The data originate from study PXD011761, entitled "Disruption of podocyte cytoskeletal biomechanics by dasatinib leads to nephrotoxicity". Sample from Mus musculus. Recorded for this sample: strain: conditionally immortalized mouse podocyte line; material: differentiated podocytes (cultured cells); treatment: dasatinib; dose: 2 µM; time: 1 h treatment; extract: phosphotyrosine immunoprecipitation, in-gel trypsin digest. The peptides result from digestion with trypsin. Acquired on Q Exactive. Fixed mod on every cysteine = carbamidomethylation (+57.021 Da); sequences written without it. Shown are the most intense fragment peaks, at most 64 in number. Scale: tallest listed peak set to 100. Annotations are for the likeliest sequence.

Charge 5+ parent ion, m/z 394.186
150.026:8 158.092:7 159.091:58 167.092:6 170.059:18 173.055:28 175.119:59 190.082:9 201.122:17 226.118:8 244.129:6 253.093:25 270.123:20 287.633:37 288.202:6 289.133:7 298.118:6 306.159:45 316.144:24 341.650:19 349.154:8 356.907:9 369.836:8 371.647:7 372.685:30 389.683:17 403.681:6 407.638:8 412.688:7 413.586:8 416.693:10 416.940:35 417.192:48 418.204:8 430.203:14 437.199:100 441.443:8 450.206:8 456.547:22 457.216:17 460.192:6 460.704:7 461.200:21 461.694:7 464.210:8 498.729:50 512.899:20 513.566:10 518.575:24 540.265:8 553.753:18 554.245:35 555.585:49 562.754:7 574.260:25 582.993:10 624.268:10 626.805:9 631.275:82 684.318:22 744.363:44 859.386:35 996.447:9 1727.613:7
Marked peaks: y1-NH3 at 158.092; immonium W at 159.091; int(GD) at 173.055; y1 at 175.119; int(DK) at 244.129; int(HD) at 253.093; y4(2+) at 287.633; y2-NH3 at 289.133; y2 at 306.159; y5(2+) at 316.144; y6(2+) at 372.685; y10(3+) at 418.204; y7(2+) at 430.203; y3 at 437.199; y11(3+) at 456.547; y8(2+) at 498.729; y12(3+) at 518.575; y9-H2O(2+) at 553.753; y9-NH3(2+) at 554.245; y9(2+) at 562.754; y4 at 574.260; y10(2+) at 626.805; y5 at 631.275; y11(2+) at 684.318; y6 at 744.363; y7 at 859.386; y8 at 996.447
Shortlist: {"IGDQWDKQHDLGHMMR": "99%"}
Calculated monoisotopic mass: 1965.8938 Da; Cleavages seen: 12 of 15; Stretches of unproven order: I1-Q4